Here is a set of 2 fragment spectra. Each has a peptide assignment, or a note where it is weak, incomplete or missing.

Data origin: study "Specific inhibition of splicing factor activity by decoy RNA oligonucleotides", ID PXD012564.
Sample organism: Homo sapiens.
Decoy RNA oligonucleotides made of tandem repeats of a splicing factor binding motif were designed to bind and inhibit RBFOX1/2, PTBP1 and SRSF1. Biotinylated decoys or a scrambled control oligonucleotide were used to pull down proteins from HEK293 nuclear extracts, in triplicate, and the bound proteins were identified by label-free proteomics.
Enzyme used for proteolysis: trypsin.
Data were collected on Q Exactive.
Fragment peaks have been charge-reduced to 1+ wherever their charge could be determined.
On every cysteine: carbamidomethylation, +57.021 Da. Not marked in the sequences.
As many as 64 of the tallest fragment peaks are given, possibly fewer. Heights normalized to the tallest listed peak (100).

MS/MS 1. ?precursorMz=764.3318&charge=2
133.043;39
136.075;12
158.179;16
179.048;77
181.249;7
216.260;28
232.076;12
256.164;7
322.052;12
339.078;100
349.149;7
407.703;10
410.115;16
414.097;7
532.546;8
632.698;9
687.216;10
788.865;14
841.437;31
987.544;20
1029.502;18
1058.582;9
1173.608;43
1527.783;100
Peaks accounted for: {"339.078": "y2", "179.048": "y1", "133.043": "imm(C(cam))", "841.437": "b8", "410.115": "y3", "232.076": "internal AC", "136.075": "imm(Y)", "687.216": "y5", "349.149": "internal YNA"}
Rank 1: LSLDGQNIYNACC, probability 90%
Elemental formula: C62H98N18O23S2
Intensity explained: 50%
Protein match: Polypyrimidine tract-binding protein 1 (PTBP1, P26599)
Residues: 239-251
Taxon: Homo sapiens

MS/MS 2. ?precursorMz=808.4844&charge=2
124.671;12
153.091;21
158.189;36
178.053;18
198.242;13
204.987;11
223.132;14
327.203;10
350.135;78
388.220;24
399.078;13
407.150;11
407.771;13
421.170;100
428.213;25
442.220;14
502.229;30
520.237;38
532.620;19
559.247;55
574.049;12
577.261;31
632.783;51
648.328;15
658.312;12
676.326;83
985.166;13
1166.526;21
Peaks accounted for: none
Rank 1: no reliable match